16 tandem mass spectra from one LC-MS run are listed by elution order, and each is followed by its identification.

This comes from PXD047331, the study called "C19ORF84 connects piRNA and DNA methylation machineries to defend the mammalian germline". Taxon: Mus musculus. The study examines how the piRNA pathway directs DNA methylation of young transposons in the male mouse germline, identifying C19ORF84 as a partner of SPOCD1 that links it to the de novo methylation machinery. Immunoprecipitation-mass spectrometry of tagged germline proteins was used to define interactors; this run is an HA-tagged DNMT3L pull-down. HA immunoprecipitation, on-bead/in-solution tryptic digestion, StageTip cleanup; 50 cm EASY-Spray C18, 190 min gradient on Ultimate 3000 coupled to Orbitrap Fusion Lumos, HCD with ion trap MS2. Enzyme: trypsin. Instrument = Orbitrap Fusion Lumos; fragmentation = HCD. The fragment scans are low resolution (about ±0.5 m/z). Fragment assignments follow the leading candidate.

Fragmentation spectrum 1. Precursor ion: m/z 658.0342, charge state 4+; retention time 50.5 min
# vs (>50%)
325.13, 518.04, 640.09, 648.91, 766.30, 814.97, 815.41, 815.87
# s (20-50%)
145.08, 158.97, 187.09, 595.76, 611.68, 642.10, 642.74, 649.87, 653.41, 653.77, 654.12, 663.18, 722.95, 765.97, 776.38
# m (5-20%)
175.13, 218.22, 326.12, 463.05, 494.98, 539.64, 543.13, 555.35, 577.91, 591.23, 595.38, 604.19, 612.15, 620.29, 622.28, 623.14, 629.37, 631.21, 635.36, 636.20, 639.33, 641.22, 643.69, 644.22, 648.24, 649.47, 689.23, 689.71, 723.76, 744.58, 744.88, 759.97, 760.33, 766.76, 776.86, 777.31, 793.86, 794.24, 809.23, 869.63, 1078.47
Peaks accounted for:
187.09: b2
218.22: y2
463.05: b4
518.04: y14 3+
539.64: b10 2+
653.77: p-H2O 4+
663.18: y12 2+
766.30: y21 3+
776.38: y14 2+
815.41: y22 3+
869.63: y16 2+
1078.47: b10
Rank 1: GEM[Oxidation]ETEAKGEPESEAKGEM[Oxidation]ETEAK - 90%

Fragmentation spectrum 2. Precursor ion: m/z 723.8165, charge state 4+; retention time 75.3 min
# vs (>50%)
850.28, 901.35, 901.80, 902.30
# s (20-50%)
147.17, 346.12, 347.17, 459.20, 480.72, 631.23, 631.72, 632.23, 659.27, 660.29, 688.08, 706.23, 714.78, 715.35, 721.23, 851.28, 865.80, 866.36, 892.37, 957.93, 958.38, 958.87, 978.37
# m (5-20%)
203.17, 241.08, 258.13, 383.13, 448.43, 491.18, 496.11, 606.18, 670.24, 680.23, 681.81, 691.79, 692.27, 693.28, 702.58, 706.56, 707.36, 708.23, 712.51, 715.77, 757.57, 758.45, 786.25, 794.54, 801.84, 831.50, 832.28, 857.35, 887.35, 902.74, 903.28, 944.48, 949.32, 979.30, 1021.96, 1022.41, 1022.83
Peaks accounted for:
346.12: y3
459.20: y4
606.18: y5
693.28: b12 2+
721.23: y6
832.28: y7-H2O
850.28: y7
851.28: y7 13C
865.80: b15 2+
887.35: y15 2+
892.37: b16-H2O 2+
901.80: b16 2+
944.48: y16 2+
957.93: b17 2+
978.37: y8
979.30: y8 13C
1021.96: b18 2+
Rank 1: LTDTSKDDENHEESEALQEDM[Oxidation]LGNR - 99%

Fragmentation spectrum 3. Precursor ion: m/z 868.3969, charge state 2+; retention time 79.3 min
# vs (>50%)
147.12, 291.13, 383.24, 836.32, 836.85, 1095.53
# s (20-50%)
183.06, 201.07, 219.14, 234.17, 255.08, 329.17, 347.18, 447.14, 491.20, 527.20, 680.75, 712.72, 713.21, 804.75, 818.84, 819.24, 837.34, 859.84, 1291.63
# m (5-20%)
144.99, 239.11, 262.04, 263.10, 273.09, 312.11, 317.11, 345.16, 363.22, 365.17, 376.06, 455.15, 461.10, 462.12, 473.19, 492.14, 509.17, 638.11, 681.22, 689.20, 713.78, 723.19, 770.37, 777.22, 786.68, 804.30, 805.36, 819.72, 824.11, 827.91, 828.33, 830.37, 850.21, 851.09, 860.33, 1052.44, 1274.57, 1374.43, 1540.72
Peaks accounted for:
147.12: y1
234.17: y2
312.11: b3
345.16: y3-H2O
363.22: y3
462.12: y4
509.17: a5
527.20: y9 2+
689.20: y6
770.37: y13 2+
819.24: y14 2+
1052.44: y9
1274.57: b11
Rank 1: VPDPQM[Oxidation]SM[Oxidation]ENLVESK - 90%

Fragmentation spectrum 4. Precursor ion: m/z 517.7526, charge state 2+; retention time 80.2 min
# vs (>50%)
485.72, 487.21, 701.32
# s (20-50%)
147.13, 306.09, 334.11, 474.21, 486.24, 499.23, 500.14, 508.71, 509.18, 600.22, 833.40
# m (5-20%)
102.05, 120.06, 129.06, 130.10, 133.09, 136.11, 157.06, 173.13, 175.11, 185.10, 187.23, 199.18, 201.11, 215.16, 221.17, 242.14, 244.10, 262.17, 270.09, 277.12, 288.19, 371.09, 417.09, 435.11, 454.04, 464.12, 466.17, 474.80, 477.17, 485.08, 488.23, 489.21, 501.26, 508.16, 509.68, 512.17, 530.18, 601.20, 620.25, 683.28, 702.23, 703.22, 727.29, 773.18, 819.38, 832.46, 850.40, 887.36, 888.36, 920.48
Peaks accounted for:
120.06: a1
129.06: y1-H2O
147.13: y1
244.10: y2-H2O or y4 2+
262.17: y2
306.09: a2
334.11: b2
417.09: b3-H2O
435.11: b3
487.21: y4
488.23: y4 13C
508.71: p-H2O 2+
530.18: b4-H2O
600.22: y5
601.20: y5 13C
683.28: y6-H2O
701.32: y6
702.23: y6 13C
887.36: y7
Rank 1: M[Oxidation]WTLPQDK - 99%

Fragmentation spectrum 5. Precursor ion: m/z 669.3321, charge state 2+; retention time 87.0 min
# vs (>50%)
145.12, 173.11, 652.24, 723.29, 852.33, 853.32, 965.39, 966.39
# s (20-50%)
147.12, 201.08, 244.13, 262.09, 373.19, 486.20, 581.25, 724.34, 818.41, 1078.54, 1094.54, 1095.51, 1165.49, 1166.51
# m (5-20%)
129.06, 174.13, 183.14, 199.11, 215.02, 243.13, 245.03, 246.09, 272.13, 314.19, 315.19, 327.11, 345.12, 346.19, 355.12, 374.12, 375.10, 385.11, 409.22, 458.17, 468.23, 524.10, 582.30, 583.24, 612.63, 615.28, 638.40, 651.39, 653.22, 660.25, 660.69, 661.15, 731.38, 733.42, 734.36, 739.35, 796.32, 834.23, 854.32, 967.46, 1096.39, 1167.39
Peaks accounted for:
129.06: y1-H2O
145.12: a2
147.12: y1
173.11: b2
244.13: b3
246.09: y2
327.11: y6 2+
345.12: a4
355.12: b4-H2O
373.19: b4
374.12: b4 13C
409.22: y3
458.17: a5
468.23: b5-H2O
486.20: b5
524.10: y4
581.25: y5
582.30: y5 13C
615.28: b6
652.24: y6
653.22: y6 13C
660.25: p-H2O 2+
723.29: y7
724.34: y7 13C
739.35: b8-H2O
796.32: b9-H2O
852.33: y8
853.32: y8 13C
965.39: y9
966.39: y9 13C
1094.54: y10
1165.49: y11
1166.51: y11 13C
Rank 1: TAAELEAAGDYVK - 99%

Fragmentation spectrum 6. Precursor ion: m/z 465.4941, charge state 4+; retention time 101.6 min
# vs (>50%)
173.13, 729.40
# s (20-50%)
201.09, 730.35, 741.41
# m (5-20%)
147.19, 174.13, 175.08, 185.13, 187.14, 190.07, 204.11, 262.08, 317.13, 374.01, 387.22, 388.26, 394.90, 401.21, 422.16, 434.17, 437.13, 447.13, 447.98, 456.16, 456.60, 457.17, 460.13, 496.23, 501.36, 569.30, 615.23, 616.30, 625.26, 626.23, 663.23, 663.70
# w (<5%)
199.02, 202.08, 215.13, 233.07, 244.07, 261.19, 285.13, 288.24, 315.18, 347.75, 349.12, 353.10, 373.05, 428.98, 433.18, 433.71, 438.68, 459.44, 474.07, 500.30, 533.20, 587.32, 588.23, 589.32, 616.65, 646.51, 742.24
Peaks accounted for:
147.19: y1
187.14: y2-NH3
204.11: y2
244.07: b2
317.13: y3
388.26: y4
447.13: y8 2+
456.16: b4
569.30: b5
663.23: b11 2+
Rank 1: KDPDINM[Oxidation]HPLFFALGK - 90%

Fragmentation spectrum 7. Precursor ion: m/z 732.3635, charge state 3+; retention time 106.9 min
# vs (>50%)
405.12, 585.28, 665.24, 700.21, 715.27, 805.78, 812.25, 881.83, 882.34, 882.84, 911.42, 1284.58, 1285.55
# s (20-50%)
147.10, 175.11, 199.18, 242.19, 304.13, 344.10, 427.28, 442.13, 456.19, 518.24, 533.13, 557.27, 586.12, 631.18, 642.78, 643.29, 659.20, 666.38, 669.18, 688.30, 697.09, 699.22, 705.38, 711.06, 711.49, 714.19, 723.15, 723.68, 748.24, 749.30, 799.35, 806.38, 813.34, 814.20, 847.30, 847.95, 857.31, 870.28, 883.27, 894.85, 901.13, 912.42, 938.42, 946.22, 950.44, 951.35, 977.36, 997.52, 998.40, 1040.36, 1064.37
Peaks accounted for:
175.11: y1
242.19: b2
304.13: y2
405.12: y3
456.19: b8 2+ or y7 2+
518.24: y4
557.27: a5
585.28: b5 or y9 2+
642.78: b11 2+ or y10 2+
665.24: y5
666.38: y5 13C
805.78: y13 2+
812.25: y6
813.34: y6 13C
911.42: b8 or y7
946.22: b16 2+
977.36: y16 2+
1040.36: y8
1284.58: b11
1285.55: b11 13C
Rank 1: KLPVFPTQDEEVM[Oxidation]M[Oxidation]LTER - 99%

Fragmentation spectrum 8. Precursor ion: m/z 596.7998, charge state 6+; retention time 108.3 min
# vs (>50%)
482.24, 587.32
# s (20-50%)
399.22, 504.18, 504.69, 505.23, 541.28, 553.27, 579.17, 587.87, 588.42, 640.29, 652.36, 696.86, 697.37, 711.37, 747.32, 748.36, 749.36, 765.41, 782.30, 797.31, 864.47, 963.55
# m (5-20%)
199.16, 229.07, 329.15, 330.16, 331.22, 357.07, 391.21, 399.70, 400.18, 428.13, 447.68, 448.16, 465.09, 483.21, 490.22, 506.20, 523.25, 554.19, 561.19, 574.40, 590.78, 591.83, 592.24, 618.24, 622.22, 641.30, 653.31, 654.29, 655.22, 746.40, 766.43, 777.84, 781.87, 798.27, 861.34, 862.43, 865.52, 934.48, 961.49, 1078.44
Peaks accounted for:
391.21: b3
399.22: b6 2+
447.68: b7 2+
553.27: b9 2+
652.36: b5-NH3
653.31: b5-NH3 13C
654.29: y6
655.22: y6 13C
797.31: b6
961.49: b17 2+
Rank 1: RPHDYQPLPGM[Oxidation]SENPSVYVPGVVSTVVPDSAHK - 90%

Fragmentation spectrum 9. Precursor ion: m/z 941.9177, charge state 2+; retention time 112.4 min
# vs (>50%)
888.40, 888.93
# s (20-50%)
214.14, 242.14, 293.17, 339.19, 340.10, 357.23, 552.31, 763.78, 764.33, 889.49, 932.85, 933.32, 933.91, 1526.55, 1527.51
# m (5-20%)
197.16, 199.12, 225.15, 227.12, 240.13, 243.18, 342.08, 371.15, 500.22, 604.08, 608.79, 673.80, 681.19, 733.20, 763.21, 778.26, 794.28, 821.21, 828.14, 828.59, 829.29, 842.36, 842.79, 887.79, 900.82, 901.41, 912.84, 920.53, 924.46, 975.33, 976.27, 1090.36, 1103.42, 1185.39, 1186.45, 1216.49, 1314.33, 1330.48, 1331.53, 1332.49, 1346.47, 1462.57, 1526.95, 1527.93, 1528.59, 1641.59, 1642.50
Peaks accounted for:
214.14: a2
225.15: b2-NH3
242.14: b2
293.17: y2-H2O
339.19: b3-H2O
357.23: b3
552.31: y4
681.19: b6-NH3 or y5
763.78: y12 2+
794.28: y6
821.21: y13 2+
828.14: b7-NH3
933.32: p-H2O 2+
1185.39: y9 or b10-NH3
1314.33: b11-NH3
1331.53: b11
1332.49: b11 13C
1526.55: y12
1641.59: y13
1642.50: y13 13C
Rank 1: QLDPEDM[Oxidation]DEIEKIEY - 90%

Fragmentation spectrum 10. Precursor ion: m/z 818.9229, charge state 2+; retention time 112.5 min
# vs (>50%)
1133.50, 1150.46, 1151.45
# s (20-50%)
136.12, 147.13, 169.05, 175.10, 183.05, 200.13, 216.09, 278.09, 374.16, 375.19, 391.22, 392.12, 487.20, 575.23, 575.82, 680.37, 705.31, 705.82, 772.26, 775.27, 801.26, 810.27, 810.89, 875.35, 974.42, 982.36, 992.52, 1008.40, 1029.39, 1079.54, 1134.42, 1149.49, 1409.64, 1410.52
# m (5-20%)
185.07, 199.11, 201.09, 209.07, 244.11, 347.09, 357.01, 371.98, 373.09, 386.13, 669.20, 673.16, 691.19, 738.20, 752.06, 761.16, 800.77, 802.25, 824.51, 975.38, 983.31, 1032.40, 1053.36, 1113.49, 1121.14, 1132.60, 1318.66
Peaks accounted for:
147.13: y1
244.11: y2-NH3
357.01: y3-H2O
487.20: b4
575.82: y12 2+
1008.40: y10
1032.40: b11-H2O
1079.54: y11
1150.46: y12
1151.45: y12 13C
1318.66: y14
Rank 1: [Acetyl]-M[Oxidation]EPAAAGPGPLIVNNK - 90%

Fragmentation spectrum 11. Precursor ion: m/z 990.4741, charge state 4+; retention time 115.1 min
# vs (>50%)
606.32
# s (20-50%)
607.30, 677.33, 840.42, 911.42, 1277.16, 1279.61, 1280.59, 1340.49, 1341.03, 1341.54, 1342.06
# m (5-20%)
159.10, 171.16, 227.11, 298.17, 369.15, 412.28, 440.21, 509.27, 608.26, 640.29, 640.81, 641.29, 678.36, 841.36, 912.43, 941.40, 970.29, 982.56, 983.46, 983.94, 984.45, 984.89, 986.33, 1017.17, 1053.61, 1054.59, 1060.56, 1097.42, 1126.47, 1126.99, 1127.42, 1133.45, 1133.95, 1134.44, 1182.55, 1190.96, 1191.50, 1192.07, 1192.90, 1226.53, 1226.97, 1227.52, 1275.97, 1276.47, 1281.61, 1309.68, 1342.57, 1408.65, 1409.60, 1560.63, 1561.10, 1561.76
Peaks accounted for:
159.10: immonium W
171.16: b2
298.17: y3-NH3
369.15: a4
412.28: y4
509.27: y5
606.32: y6
607.30: y6 13C
640.29: y13 2+
677.33: y7
678.36: y7 13C
840.42: y8
841.36: y8 13C
911.42: y9
912.43: y9 13C
982.56: y10
983.46: y10 13C
984.45: y26 3+
986.33: p-H2O 4+
1053.61: y11
1054.59: y11 13C
1133.95: b19 2+
1182.55: y12
1226.97: b20 2+
1276.47: b21 2+
1279.61: y13
1280.59: y13 13C
1341.03: b22 2+
1408.65: y14
1409.60: y14 13C
1560.63: b27 2+
Rank 1: GLEPPEEEKNPYKEVYTDM[Oxidation]WVEPEAAAYAPPPPAK - 90%

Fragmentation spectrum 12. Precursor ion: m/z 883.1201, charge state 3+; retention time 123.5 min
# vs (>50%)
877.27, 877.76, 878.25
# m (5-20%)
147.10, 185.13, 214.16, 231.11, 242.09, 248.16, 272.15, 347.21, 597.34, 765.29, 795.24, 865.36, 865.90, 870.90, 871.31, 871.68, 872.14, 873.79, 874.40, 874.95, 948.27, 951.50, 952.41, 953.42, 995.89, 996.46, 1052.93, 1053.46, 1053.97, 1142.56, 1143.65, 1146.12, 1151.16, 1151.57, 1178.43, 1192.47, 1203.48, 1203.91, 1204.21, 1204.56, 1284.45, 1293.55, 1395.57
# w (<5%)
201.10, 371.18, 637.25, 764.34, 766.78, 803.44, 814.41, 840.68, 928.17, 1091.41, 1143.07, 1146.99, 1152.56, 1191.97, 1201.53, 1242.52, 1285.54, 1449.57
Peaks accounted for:
147.10: y1
214.16: a2
231.11: y2-NH3
242.09: b2
248.16: y2
347.21: y3
765.29: b13 2+
871.31: y14 2+
877.27: p-H2O 3+
996.46: y16 2+
1053.46: y17 2+
1146.12: y19 2+
1151.16: b19 2+
1201.53: y10-H2O
1203.91: y20 2+
Rank 1: QIDSVNHINLFFTELREEDVTK - 90%

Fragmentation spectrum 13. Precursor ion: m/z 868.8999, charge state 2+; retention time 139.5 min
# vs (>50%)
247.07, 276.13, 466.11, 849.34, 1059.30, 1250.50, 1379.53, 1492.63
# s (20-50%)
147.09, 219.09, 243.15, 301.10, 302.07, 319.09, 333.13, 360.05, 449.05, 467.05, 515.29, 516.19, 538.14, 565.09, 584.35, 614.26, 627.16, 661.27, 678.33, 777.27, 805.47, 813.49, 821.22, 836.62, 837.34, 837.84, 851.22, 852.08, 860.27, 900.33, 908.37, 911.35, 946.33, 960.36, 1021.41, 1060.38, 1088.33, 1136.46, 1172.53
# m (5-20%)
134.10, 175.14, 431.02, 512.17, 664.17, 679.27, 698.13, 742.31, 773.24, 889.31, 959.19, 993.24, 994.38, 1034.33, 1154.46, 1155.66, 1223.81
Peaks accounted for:
134.10: y1
243.15: b2
319.09: y3
449.05: y4-NH3
466.11: y4
467.05: y4 13C
512.17: b5-H2O
565.09: y5
627.16: b6-H2O
678.33: y6
777.27: y7
960.36: b9
1059.30: b10
1060.38: b10 13C
1154.46: b11-H2O
1172.53: b11
Rank 1: LEGTEDLSDVLVM[Oxidation]QGD - 90%

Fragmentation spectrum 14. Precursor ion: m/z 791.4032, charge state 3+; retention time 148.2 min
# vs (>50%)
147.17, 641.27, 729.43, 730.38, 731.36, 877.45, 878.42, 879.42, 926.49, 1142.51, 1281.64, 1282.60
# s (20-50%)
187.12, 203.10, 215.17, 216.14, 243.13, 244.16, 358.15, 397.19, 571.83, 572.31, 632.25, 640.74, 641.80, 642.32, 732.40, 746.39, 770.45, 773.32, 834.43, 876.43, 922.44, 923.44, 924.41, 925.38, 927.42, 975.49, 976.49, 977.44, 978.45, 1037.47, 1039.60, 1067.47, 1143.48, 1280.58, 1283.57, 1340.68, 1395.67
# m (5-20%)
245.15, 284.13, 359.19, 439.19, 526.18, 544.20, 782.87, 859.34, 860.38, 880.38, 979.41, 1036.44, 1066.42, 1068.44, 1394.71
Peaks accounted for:
147.17: y1
571.83: y9 2+
632.25: y5
746.39: y6
834.43: b7
859.34: y7
1142.51: y9
1143.48: y9 13C
Rank 1: SQLTEQFPGIEPWLNQIM[Oxidation]PK - 90%

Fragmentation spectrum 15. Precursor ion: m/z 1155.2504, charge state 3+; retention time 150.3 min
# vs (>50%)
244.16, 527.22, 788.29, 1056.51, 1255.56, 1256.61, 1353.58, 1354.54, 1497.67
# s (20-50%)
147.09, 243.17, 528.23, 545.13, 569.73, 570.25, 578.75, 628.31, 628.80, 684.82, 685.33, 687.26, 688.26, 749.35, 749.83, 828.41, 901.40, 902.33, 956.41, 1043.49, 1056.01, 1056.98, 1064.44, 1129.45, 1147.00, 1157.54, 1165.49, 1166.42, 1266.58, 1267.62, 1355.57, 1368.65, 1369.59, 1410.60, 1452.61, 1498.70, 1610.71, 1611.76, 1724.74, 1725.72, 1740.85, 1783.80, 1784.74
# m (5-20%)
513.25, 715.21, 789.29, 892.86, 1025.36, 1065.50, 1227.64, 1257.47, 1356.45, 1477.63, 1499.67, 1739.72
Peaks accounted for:
147.09: y1
244.16: y2
527.22: y5
528.23: y5 13C
578.75: b10 2+
628.80: b11 2+
684.82: b12 2+
687.26: y6
688.26: y6 13C
715.21: b6
749.83: b13 2+
788.29: y7
789.29: y7 13C
828.41: b7
901.40: y8
902.33: y8 13C
956.41: b8
1025.36: b9-H2O
1043.49: b9
1056.51: b19 2+
1064.44: y9
1065.50: y9 13C
1165.49: y10
1166.42: y10 13C
1227.64: a11
1255.56: b11
1256.61: b11 13C
1266.58: y11
1267.62: y11 13C
1353.58: y12
1354.54: y12 13C
1368.65: b12
1369.59: b12 13C
1452.61: y13
1497.67: b13
1498.70: b13 13C
1610.71: b29 2+
1724.74: y16
1725.72: y16 13C
1739.72: b15
Rank 1: RITDNDIQSLVLEIEGTNVSTTYITC[Carbamidomethyl]PADPK - 99%

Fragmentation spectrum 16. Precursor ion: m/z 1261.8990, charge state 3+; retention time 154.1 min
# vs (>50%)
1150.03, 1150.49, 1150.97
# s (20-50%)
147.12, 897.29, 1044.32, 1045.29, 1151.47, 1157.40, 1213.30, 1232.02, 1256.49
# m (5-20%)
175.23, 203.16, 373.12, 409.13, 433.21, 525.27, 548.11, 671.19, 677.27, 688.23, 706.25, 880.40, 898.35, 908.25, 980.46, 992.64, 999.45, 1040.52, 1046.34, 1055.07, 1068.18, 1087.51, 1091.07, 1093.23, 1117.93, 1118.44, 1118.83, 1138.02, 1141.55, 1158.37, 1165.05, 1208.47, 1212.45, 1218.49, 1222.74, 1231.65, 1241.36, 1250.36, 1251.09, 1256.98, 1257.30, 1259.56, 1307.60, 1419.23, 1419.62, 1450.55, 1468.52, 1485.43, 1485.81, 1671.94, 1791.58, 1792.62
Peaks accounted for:
433.21: y3
525.27: b5-H2O
548.11: y4
677.27: y5
688.23: b6-H2O
706.25: b6
880.40: a8
897.29: y7
898.35: y7 13C
908.25: b8
1044.32: y8
1045.29: y8 13C
1118.44: b20 2+
1150.03: y19 2+
1157.40: y9
1158.37: y9 13C
1212.45: b11
1256.49: y10
1307.60: b12-H2O
1419.62: y11
1468.52: b13-NH3
1485.43: b13
1791.58: y14
1792.62: b16
Rank 1: DTVNLYTTSGC[Carbamidomethyl]LC[Carbamidomethyl]PPLTVNEEYVIM[Oxidation]GYEDEER - 90%